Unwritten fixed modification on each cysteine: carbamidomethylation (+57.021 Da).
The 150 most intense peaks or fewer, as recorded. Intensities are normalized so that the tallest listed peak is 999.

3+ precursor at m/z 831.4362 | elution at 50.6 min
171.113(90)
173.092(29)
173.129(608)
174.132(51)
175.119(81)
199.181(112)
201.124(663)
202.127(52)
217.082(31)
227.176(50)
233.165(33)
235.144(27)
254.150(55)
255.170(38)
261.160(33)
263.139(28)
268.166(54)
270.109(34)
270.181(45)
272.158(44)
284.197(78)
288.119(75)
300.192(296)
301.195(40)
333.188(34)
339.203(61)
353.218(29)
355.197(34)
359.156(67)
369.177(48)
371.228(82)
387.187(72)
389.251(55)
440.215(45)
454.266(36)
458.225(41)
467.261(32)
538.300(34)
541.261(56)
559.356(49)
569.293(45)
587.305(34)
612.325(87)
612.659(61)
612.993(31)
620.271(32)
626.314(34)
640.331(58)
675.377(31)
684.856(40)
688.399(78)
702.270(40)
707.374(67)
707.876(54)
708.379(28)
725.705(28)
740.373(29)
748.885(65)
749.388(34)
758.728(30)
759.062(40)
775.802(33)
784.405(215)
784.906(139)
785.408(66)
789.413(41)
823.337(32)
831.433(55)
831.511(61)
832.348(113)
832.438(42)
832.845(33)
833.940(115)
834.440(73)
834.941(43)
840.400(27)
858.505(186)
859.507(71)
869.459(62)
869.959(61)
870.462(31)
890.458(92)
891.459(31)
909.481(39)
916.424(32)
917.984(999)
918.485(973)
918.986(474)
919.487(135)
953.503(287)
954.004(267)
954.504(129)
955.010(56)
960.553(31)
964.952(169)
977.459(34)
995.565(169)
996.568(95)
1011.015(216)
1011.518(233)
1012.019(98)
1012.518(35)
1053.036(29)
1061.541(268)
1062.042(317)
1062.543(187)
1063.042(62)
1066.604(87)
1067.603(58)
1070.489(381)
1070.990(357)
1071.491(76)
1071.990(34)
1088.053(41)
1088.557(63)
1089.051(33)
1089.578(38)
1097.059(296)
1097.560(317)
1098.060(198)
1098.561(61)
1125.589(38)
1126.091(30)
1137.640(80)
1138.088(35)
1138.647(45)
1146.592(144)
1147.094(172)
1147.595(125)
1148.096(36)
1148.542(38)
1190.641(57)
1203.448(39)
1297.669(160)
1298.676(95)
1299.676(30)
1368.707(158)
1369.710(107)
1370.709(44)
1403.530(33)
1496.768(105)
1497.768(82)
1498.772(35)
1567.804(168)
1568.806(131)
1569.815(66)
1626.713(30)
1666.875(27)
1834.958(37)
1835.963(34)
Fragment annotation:
171.11 int(VA)
173.09 int(AT)
173.13 a2
174.13 a2 M+1
175.12 y1
201.12 b2
202.13 b2 M+1
217.08 int(TD)
254.15 int(VAT-H2O)
268.17 int(PAV)
270.11 int(ATD-H2O)
270.18 int(VVA)
272.16 int(VAT)
284.20 int(AVL)
288.12 int(ATD)
300.19 b3
301.20 b3 M+1
339.20 int(APAV)
353.22 b4-H2O
359.16 int(ATDA)
371.23 b4
387.19 int(VATD)
389.25 y3
454.27 b5-H2O
467.26 int(PAVAQ)
538.30 int(PAVAQA)
559.36 y5
569.29 b6-H2O
587.31 b6
640.33 b7-H2O
684.86 y13++
688.40 y6
740.37 y14-NH3++
748.89 y14++
749.39 y14++ M+1
784.41 y15++
784.91 y15++ M+1
785.41 y15++ M+2
831.43 precursor+++
833.94 y16++
834.44 y16++ M+1
834.94 y16++ M+2
858.51 y8
859.51 y8 M+1
869.46 y17++
869.96 y17++ M+1
870.46 y17++ M+2
917.98 y18++
918.49 y18++ M+1
918.99 y18++ M+2
919.49 y18++ M+3
953.50 y19++
954.00 y19++ M+1
954.50 y19++ M+2
955.01 y19++ M+3
995.57 y9
996.57 y9 M+1
1011.02 y20++
1011.52 y20++ M+1
1012.02 y20++ M+2
1012.52 y20++ M+3
1053.04 y21-NH3++
1061.54 y21++
1062.04 y21++ M+1
1062.54 y21++ M+2
1063.04 y21++ M+3
1066.60 y10
1067.60 y10 M+1
1088.05 y22-H2O++
1088.56 y22-H2O++ M+1
1089.05 y22-H2O++ M+2
1097.06 y22++
1097.56 y22++ M+1
1098.06 y22++ M+2
1098.56 y22++ M+3
1137.64 y11
1138.09 y23-NH3++
1138.65 y11 M+1
1146.59 y23++
1147.09 y23++ M+1
1147.60 y23++ M+2
1148.10 y23++ M+3
1297.67 y12
1298.68 y12 M+1
1299.68 y12 M+2
1368.71 y13
1369.71 y13 M+1
1370.71 y13 M+2
1496.77 y14
1497.77 y14 M+1
1498.77 y14 M+2
1567.80 y15
1568.81 y15 M+1
1569.82 y15 M+2
1666.88 y16
1834.96 y18
1835.96 y18 M+1
Best match: TVVATDAPAVAQACAAHGIEAVLTR, 0.99
Modifications: only the fixed ones
Formula: C106H178N32O35S
Calculated monoisotopic mass: 2491.2853 Da
Error: +0.6 ppm
Matched intensity: 80%
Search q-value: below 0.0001
Species: Cupriavidus necator
Order not fixed by the main ion series: T1-V2, G18-I19, A21-V22, L23-T24

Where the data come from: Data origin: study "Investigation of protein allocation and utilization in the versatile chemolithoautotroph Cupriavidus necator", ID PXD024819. The sample is from Cupriavidus necator H16. Experimental condition: strain: H16 (DSM 428); genome: GCA_000009285.2; material: whole cells; setting: chemostat steady state; medium: minimal medium, ammonium limitation (fructose carbon source); dilution rate: 0.25 per hour. Proteins were proteolysed with trypsin. The spectra come from Q Exactive HF, and fragmentation was by HCD.